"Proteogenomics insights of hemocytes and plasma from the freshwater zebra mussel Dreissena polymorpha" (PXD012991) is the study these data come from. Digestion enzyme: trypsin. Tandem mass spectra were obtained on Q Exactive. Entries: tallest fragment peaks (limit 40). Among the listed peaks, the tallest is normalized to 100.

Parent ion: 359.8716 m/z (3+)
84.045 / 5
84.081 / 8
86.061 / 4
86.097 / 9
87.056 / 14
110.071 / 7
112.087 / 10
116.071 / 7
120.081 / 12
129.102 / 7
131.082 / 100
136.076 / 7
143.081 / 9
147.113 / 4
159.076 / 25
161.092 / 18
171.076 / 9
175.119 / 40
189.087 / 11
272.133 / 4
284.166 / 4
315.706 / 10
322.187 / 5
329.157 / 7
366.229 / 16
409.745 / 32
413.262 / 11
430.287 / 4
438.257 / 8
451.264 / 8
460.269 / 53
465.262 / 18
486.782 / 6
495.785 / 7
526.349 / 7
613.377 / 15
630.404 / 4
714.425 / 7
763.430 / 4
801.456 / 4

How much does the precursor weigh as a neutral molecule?
Computed: 1076.593 Da. Method: (m/z − 1.00728) × 3.

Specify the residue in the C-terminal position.
The residue is arginine (R).

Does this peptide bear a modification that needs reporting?
No, nothing to report.

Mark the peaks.
86.10 L/I immonium, 112.09 R-NH3 immonium, 131.08 a2+, 159.08 b2+, 161.09 internal TS-CO, 171.08 internal TS-H2O, 175.12 y1+, 189.09 internal TS, 315.71 y5++, 366.23 y6++, 409.75 y7++, 413.26 y3-NH3+, 430.29 y3+, 451.26 y8-H2O++, 460.27 y8++, 486.78 y9-H2O++, 495.79 y9++, 526.35 y4-NH3+, 613.38 y5-NH3+, 630.40 y5+, 714.43 y6-NH3+, 801.46 y7-NH3+

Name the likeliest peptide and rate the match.
#1 SATSTSIVRR (prob. 99%)

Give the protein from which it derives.
SUEL-type lectin domain-containing protein (DPMN_111319, A0A9D4QNP7), residues 71 to 80; the same sequence is also encoded elsewhere (other genes: 1).

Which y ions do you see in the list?
y1, y3, y5, y6, y7, y8 and y9.

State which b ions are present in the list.
b2.